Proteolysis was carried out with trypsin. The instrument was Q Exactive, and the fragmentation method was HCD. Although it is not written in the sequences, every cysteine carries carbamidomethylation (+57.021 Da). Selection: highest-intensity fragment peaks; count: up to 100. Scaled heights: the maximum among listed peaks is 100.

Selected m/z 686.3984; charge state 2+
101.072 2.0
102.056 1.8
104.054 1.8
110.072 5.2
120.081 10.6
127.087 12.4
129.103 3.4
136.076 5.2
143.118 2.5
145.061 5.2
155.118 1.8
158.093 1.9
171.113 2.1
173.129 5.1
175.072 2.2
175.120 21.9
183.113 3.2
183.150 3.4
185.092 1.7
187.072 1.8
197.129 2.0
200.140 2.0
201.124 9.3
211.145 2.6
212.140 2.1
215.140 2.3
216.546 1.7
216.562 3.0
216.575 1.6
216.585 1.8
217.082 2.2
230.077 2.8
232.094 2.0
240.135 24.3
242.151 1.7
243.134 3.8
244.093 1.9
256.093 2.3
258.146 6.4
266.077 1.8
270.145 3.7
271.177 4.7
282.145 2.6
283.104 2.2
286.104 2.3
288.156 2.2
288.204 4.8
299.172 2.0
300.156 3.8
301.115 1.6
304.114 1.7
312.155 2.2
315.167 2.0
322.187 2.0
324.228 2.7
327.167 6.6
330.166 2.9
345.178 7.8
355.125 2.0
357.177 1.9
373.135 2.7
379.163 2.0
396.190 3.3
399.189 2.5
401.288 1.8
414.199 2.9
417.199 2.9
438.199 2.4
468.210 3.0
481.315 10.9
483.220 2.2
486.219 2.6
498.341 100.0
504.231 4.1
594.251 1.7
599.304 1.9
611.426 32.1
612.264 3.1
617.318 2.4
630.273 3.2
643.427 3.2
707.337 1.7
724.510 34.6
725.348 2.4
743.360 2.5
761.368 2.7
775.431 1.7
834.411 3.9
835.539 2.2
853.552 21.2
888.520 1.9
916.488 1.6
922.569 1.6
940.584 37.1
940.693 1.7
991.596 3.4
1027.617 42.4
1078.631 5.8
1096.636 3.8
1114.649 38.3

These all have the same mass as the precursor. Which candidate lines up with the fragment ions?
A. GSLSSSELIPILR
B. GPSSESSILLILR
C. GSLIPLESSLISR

It's A: GSLSSSELIPILR. Matched b and y ions: 14 for A, 3 for B and 4 for C.

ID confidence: confident, 99%
Peak labels:
102.056 imm. E
145.061 b2
158.093 y1-NH3
173.129 internal SL-CO
175.072 internal SS
175.120 y1
183.113 internal SL-H2O
183.150 internal IP-CO
201.124 internal SL
211.145 internal IP
215.140 internal EL-CO
217.082 internal SE
240.135 b3-H2O
243.134 internal EL
258.146 b3
270.145 internal SLS-H2O
271.177 y2-NH3
286.104 internal SSE-H2O
288.156 internal SLS
288.204 y2
304.114 internal SSE
312.155 internal SEL-H2O
324.228 internal LIP
327.167 b4-H2O
330.166 internal SEL
345.178 b4
401.288 y3
414.199 b5-H2O
417.199 internal SSEL
481.315 y4-NH3
498.341 y4
611.426 y5
630.273 b7-H2O
724.510 y6
743.360 b8-H2O
761.368 b8
835.539 y7-H2O
853.552 y7
922.569 y8-H2O
940.584 y8
1027.617 y9
1096.636 y10-H2O
1114.649 y10